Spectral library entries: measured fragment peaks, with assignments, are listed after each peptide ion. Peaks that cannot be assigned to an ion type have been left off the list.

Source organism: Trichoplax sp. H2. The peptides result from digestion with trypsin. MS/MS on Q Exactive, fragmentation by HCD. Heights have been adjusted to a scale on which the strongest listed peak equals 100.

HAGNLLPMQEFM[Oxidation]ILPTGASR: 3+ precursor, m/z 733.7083
175.118 12.2 "y1"
209.102 7.7 "b2"
258.107 6.6 "internal-QE"
294.656 10.9 "y6++"
295.109 6.0 "internal-FM[Oxidation]"
357.157 17.2 "internal-PMQ"
486.197 11.7 "internal-PMQE"
491.253 6.2 "y5"
493.249 14.8 "b5"
546.262 9.7 "b10++"
571.284 6.8 "y6-NH3"
578.340 11.3 "a6"
588.307 100.0 "y6"
606.333 65.8 "b6"
693.321 8.2 "b12++"
701.391 32.2 "y7"
780.304 7.0 "internal-PMQEFM[Oxidation]"
814.475 26.1 "y8"
834.424 5.3 "b8"
897.516 8.6 "y9-CH4SO"
961.516 11.4 "y9"
962.494 6.6 "b9"
1091.528 15.0 "b10"
1108.573 5.5 "y10"
1238.604 5.5 "b11"
Estimated probability: 99%

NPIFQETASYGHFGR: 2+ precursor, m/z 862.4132
195.076 11.3 "b2-NH3"
211.144 15.8 "internal-PI"
212.102 45.8 "b2"
307.175 44.0 "b3-H2O"
308.161 61.2 "b3-NH3"
325.187 100.0 "b3"
472.259 12.9 "b4"
516.265 11.4 "y4"
823.380 18.2 "y7"
894.420 19.9 "y8"
995.462 42.3 "y9"
1124.505 34.1 "y10"
1252.564 18.4 "y11"
1399.636 96.0 "y12"
Estimated probability: 99%

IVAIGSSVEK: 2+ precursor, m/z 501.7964
72.081 30.3 "imm. V"
84.045 3.8 "imm. E-H2O"
84.081 9.7 "imm. K-NH3"
86.097 100.0 "imm. L/I"
102.055 5.4 "imm. E"
129.102 13.9 "y1-H2O"
130.086 1.9 "y1-NH3"
147.112 5.8 "y1"
157.133 5.2 "internal-AI-CO"
171.112 2.2 "internal-VA"
185.129 1.5 "internal-AI"
185.164 49.4 "a2"
213.159 25.0 "b2"
242.149 4.6 "internal-AIG"
258.144 1.4 "y2-H2O"
276.155 3.4 "y2"
284.196 9.7 "b3"
606.308 13.1 "y6"
719.387 4.1 "y7"
790.428 21.3 "y8"
Estimated probability: 99%